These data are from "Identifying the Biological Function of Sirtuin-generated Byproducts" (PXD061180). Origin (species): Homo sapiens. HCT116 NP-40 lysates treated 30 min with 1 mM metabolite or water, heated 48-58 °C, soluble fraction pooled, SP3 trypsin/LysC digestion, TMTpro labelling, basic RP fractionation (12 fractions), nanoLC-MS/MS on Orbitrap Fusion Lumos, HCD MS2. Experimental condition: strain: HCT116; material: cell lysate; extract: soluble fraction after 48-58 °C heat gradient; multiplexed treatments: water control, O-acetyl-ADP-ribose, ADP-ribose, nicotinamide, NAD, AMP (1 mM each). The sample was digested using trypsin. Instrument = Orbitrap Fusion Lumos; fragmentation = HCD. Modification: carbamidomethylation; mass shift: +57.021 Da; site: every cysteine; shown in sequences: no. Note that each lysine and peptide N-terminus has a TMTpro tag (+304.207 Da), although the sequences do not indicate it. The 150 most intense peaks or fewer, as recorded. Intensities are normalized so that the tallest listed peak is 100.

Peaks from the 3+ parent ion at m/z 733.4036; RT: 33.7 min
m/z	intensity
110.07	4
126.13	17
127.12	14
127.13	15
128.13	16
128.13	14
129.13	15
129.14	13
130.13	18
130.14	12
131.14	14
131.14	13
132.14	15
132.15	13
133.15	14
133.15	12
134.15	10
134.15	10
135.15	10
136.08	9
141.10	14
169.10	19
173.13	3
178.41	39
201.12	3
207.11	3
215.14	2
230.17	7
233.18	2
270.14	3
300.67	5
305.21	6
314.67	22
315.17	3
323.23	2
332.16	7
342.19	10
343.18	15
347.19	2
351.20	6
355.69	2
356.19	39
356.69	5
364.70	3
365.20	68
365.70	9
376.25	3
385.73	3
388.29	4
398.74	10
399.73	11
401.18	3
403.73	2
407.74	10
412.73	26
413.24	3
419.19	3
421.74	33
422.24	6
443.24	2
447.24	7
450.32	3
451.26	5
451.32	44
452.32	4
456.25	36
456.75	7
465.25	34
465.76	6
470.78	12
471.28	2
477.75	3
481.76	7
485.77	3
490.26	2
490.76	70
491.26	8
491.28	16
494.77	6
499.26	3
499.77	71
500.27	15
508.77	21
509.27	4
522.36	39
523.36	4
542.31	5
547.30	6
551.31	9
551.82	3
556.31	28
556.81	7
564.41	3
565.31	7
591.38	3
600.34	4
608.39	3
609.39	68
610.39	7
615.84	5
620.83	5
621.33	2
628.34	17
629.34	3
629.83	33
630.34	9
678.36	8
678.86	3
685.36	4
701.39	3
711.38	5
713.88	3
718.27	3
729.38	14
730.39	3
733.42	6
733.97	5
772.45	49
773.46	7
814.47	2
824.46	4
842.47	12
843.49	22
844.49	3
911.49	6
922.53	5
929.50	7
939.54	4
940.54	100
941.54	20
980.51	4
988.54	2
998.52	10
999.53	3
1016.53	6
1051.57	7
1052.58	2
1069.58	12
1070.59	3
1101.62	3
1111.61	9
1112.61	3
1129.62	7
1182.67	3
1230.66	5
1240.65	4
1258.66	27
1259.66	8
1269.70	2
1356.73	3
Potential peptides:
* ADHTLSSLEPAYSAK | confident, 99%
Molecular formula: C85[13C]14H158N20[15N]4O31
Monoisotopic mass: 2197.1876 Da
Precursor error: +0.6 ppm
Matched intensity: 82%
Cleavages seen: 14 of 14
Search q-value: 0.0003
From protein: BRO1 domain-containing protein BROX (BROX, Q5VW32)
Residues: 223-237
Taxon: Homo sapiens
Neutral mass: 2197.189 Da
Order taken from the database: none
Annotation: 110.07 is H immonium; 126.13 is reporter; 127.12 is reporter; 127.13 is reporter; 128.13 is reporter; 128.13 is reporter; 129.13 is reporter; 129.14 is reporter; 130.13 is reporter; 130.14 is reporter; 131.14 is reporter; 131.14 is reporter; 132.14 is reporter; 132.15 is reporter; 133.15 is reporter; 133.15 is reporter; 134.15 is reporter; 134.15 is reporter; 135.15 is reporter; 136.08 is Y immonium; 141.10 is int(PA-28); 169.10 is int(PA); 173.13 is int(LS-28); 201.12 is int(LS); 215.14 is int(TL); 305.21 is tag ion; 314.67 is b3(2+); 315.17 is b3(2+) M+1; 332.16 is int(PAY); 356.19 is b4-18(2+); 356.69 is b4-18(2+) M+1; 365.20 is b4(2+); 365.70 is b4(2+) M+1; 376.25 is b1; 412.73 is b5-18(2+); 413.24 is b5-18(2+) M+1; 419.19 is int(PAYS); 421.74 is b5(2+); 422.24 is b5(2+) M+1; 451.32 is y1; 452.32 is y1 M+1; 456.25 is b6-18(2+); 456.75 is b6-18(2+) M+1; 465.25 is b6(2+); 465.76 is b6(2+) M+1; 470.78 is y6(2+); 471.28 is y6(2+) M+1; 491.28 is b2; 499.77 is b7-18(2+); 500.27 is b7-18(2+) M+1; 508.77 is b7(2+); 509.27 is b7(2+) M+1; 522.36 is y2; 523.36 is y2 M+1; 556.31 is b8-18(2+); 556.81 is b8-18(2+) M+1; 565.31 is b8(2+); 591.38 is y3-18; 600.34 is a3; 609.39 is y3; 610.39 is y3 M+1; 620.83 is b9-18(2+); 621.33 is b9-18(2+) M+1; 628.34 is b3; 629.34 is b3 M+1; 629.83 is b9(2+); 630.34 is b9(2+) M+1; 678.36 is b10(2+); 678.86 is b10(2+) M+1; 701.39 is a4; 711.38 is b4-18; 713.88 is b11(2+); 729.38 is b4; 730.39 is b4 M+1; 772.45 is y4; 773.46 is y4 M+1; 814.47 is a5; 824.46 is b5-18; 842.47 is b5; 843.49 is y5; 844.49 is y5 M+1; 911.49 is b6-18; 922.53 is y6-18; 929.50 is b6; 940.54 is y6; 941.54 is y6 M+1; 988.54 is a7; 998.52 is b7-18; 999.53 is b7-18 M+1; 1016.53 is b7; 1051.57 is y7-18; 1052.58 is y7-18 M+1; 1069.58 is y7; 1070.59 is y7 M+1; 1101.62 is a8; 1111.61 is b8-18; 1112.61 is b8-18 M+1; 1129.62 is b8; 1182.67 is y8; 1230.66 is a9; 1240.65 is b9-18; 1258.66 is b9; 1259.66 is b9 M+1; 1269.70 is y9; 1356.73 is y10